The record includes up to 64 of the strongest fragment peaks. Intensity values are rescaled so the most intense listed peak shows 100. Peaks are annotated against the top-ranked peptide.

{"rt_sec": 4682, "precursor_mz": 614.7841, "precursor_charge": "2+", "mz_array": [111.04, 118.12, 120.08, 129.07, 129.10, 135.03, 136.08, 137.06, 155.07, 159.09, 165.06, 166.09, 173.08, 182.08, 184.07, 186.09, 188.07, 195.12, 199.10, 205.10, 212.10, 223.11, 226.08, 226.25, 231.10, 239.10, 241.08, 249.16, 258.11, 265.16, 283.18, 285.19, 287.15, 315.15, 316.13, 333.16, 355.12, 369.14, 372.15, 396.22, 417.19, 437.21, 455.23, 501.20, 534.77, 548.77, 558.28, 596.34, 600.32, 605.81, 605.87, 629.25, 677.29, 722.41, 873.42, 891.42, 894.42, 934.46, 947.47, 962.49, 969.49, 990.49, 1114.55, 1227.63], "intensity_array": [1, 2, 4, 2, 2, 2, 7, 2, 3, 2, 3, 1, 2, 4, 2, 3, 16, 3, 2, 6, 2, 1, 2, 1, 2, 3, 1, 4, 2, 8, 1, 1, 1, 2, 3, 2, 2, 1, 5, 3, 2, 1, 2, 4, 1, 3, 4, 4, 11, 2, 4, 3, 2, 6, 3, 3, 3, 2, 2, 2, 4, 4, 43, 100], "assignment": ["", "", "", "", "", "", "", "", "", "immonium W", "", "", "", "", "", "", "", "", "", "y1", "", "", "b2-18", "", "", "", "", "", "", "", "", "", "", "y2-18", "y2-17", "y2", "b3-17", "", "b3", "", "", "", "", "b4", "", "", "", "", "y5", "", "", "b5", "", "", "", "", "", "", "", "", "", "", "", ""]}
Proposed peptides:
- NEQEQPLGQW [highly likely, 90%]
Monoisotopic mass: 1227.5520 Da | Precursor mass error: +1.3 ppm | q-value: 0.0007 | From protein: Sulfhydryl oxidase 1 (QSOX1, O00391) | Measured neutral mass: 1227.554 Da | Stretches of unproven order: N1-Q3, P6-G8

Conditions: Derived from Homo sapiens. Experimental condition: material: primary tumor tissue (sigmoid colon); clinical group: colon adenocarcinoma; extract: HLA class I peptides (W6/32 immunoprecipitation). A protease was not used on the sample before the peptides were measured. Note that the instrument was Orbitrap Ascend.